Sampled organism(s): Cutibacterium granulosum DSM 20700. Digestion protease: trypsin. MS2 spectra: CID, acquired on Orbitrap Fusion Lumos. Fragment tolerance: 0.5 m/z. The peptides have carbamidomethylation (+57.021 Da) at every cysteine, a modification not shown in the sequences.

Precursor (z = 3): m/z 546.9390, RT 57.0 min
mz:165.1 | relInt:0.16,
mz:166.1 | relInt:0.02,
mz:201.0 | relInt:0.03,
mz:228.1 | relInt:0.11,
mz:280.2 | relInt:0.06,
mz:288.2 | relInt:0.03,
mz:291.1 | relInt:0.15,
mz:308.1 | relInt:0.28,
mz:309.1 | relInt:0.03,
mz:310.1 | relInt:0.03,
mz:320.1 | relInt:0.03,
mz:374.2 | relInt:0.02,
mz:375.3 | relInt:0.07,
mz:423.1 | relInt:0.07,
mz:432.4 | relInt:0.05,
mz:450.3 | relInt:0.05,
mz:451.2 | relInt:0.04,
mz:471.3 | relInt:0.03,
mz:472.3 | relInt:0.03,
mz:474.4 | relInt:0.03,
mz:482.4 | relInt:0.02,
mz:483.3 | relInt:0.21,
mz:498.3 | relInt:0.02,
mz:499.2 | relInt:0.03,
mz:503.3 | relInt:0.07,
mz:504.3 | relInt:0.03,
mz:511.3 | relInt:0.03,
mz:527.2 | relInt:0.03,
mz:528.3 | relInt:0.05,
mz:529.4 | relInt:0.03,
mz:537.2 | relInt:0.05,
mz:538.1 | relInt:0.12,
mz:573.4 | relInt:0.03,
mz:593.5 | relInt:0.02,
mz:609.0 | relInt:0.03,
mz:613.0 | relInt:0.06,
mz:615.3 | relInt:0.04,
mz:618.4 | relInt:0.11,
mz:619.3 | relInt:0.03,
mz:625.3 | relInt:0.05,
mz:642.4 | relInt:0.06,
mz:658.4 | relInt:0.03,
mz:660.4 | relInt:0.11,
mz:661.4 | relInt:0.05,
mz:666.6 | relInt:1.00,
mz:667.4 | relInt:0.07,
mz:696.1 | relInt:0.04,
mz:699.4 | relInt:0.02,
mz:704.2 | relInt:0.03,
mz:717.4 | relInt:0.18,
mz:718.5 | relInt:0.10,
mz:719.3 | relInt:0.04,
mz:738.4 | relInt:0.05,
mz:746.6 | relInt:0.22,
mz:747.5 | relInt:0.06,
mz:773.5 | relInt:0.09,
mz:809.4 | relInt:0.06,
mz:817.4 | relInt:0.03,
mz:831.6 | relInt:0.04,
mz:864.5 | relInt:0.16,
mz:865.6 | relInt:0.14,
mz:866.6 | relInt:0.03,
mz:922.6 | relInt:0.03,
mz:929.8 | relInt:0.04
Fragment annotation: 374.2: y3; 503.3: y4; 618.4: y5; 717.4: y6; 573.4: y10²⁺; 609.0: y11²⁺; 666.6: y12²⁺; 746.6: y13²⁺; 308.1: b2; 423.1: b3; 625.3: b5; 809.4: b7; 699.4: y6-H2O; 291.1: b2-NH3; 280.2: a2; 504.3: y4 iso1; 619.3: y5 iso1; 718.5: y6 iso1
Best match: FCDAMLAIVDEARK
Chance of being right: 0.99
Modified residues: only the fixed ones
Elemental formula: C70H115N19O22S2
Error: +2.8 ppm
Explained intensity: 50%
Backbone bonds with an ion: 10 of 13
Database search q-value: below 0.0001